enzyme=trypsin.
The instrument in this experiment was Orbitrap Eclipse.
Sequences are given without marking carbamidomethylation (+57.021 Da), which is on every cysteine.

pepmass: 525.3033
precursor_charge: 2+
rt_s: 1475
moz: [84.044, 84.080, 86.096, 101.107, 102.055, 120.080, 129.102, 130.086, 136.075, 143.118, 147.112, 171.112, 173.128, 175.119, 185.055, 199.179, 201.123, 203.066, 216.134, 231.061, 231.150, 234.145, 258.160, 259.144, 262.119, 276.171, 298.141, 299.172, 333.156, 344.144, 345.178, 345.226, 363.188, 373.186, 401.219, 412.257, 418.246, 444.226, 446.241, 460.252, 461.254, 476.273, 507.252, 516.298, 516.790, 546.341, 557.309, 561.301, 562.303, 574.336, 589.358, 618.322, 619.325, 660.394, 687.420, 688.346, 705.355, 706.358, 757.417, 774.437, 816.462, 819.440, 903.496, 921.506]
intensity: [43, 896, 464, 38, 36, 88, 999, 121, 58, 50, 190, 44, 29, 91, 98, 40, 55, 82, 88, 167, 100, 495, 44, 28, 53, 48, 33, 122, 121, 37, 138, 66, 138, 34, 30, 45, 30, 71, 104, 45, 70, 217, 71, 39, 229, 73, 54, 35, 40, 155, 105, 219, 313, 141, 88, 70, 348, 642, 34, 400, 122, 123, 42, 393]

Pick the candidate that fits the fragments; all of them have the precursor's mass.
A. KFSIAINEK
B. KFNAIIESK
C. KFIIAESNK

The answer is KFNAIIESK, option B. How many b and y ions does each candidate match? 6 for A, 14 for B and 6 for C.

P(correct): 0.99
Assignments: y1-H2O (129.102), imm(K-NH3) (84.080), y2 (234.145), imm(L/I) (86.096), y7 (774.437), y8 (921.506), parent-NH3(2+) (516.790), y4 (476.273), y1 (147.112), b5 (574.336), y6 (660.394), y3 (363.188), y3-H2O (345.178), internal NAI (299.172), b7 (816.462), y1-NH3 (130.086), internal FNA (333.156), y5 (589.358), internal FNAI (446.241), y2-H2O (216.134), imm(F) (120.080), b6 (687.420), a5 (546.341), b4-NH3 (444.226), b4 (461.254), b5-NH3 (557.309), internal FN (262.119), b2 (276.171), internal NAII (412.257), b2-H2O (258.160), imm(E-H2O) (84.044), b8 (903.496), parent-H2O(2+) (516.298), a1 (101.107), imm(E) (102.055), b3-NH3 (373.186), y7-NH3 (757.417), b2-NH3 (259.144)
Probably co-isolated: DDLSGTDVAR (2+, m/z 524.75): y1 (175.119), b2 (231.061), b3 (344.144), y3 (345.226), y4 (460.252), y5 (561.301), y6 (618.322), y7 (705.355)